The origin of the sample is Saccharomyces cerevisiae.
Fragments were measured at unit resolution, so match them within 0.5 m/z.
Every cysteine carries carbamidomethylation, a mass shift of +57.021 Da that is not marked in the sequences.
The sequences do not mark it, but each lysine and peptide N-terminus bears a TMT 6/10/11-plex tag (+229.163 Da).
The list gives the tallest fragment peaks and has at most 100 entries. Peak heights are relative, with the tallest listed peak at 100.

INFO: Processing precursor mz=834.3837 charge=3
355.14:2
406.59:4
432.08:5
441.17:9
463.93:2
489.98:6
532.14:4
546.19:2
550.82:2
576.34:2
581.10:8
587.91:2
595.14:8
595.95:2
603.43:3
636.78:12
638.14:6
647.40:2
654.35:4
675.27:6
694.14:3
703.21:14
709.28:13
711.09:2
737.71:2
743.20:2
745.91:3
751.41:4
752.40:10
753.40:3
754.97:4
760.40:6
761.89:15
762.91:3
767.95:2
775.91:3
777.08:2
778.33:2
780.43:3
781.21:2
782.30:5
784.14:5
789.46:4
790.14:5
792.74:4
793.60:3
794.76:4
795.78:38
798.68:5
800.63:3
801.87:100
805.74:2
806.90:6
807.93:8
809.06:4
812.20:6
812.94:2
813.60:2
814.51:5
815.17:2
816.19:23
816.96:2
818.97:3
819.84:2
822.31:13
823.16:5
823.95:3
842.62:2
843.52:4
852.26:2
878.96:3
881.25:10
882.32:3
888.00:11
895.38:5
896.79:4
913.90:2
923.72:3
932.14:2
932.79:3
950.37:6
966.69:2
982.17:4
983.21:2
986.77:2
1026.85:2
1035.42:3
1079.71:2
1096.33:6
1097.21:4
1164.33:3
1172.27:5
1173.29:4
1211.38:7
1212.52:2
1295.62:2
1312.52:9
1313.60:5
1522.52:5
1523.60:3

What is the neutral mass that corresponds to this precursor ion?
2500.129 Da, which is the difference m/z − 1.00728 multiplied by 3.

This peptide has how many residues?
22 residues in total.

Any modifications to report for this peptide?
Yes, record phosphorylation on S7.

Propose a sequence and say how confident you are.
* SDSGVHS(+79.97)PITDNSSVASSTTSR, 99%

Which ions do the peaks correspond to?
638.14 y6, 709.28 y7, 895.38 y9, 1096.33 y11, 1211.38 y12, 1312.52 y13, 1522.52 y15, 761.89 y15 2+, 913.90 y17 2+, 1035.42 y20 2+, 432.08 b2, 675.27 b5, 812.20 b6, 703.21 b11 2+, 896.79 b15 2+, 881.25 b7-H3PO4, 441.17 b7-H3PO4 2+, 654.35 b11-H3PO4 2+, 754.97 b13-H3PO4 2+, 888.00 b15-H2O 2+, 636.78 y18-H2O 3+ or b10-H2O 2+, 801.87 precursor-H3PO4 3+, 882.32 b7-H3PO4 M+1, 1097.21 y11 M+1, 1212.52 y12 M+1, 1313.60 y13 M+1, 1523.60 y15 M+1

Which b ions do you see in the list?
b2, b5, b6, b11 and b15.

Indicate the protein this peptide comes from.
Resistance to glucose repression protein 1 (REG1, Q00816), residues 570 to 591.